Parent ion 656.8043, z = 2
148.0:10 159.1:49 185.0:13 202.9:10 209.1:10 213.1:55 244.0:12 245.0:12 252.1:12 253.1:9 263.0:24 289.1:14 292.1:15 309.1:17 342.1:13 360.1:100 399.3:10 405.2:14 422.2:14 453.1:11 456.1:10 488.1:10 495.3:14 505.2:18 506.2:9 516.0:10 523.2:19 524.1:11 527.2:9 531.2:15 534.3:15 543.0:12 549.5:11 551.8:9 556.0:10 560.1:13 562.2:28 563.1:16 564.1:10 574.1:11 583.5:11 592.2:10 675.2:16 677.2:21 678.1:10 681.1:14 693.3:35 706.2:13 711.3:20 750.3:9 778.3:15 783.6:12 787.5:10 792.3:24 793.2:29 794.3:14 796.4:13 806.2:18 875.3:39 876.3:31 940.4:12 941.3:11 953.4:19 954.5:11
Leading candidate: NHGLTSTIEPDE
Probability correct: 0.99
Mods: none | Calculated mass: 1311.5943 Da | Bonds covered: 8 of 11 | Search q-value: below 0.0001 | From protein: ATP-dependent Clp protease adapter protein ClpS (clpS, Q116U1) | Residues: 84-95 | Residues whose order the peaks leave open: N1-H2, S6-T7, I8-E9
Assigned peaks:
360.1 y3
693.3 b7-H2O
263.0 y2
711.3 b7
523.2 b5
953.4 b9
505.2 b5-H2O
309.1 b3
292.1 b3-NH3
495.3 a5
405.2 b4-NH3
422.2 b4
342.1 y3-H2O
245.0 y2-H2O
252.1 b2
954.5 b9 isotope
148.0 y1
592.2 b6-H2O

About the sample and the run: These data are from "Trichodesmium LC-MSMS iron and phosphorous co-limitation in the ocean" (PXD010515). Sampled organism(s): Trichodesmium erythraeum IMS101. Sample conditions: strain: IMS101. Enzymatic digestion was performed using trypsin. Spectra were acquired on Orbitrap Fusion. Low-resolution MS/MS; allow 0.5 m/z on fragment masses.